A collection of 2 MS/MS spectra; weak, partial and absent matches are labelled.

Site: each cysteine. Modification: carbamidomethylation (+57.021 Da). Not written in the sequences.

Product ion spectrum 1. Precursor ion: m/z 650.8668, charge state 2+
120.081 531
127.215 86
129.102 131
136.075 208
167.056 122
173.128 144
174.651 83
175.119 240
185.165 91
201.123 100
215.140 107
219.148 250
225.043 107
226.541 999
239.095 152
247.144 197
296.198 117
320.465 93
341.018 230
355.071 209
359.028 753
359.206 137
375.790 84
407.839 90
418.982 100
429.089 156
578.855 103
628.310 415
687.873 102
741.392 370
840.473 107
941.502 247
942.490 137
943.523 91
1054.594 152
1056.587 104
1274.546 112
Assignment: FVLTVLGPDSPR, 99%
Modifications: none
Matched intensity: 35%
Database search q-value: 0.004
Identified fragments: [(120.081, "imm. F"), (628.310, "y6"), (741.392, "y7"), (219.148, "a2"), (941.502, "y9"), (175.119, "y1"), (247.144, "b2"), (1054.594, "y10"), (359.206, "y3"), (840.473, "y8")]

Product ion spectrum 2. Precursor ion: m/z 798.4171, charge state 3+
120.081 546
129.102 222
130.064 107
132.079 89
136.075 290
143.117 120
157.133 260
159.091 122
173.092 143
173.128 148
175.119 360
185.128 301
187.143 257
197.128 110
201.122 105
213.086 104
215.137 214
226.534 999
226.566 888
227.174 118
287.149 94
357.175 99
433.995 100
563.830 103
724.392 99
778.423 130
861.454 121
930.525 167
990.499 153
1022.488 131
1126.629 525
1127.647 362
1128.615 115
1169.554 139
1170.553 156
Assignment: unassigned

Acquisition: For digestion, trypsin was used. Instrument used: Orbitrap Exploris 480. Fragmentation used: HCD.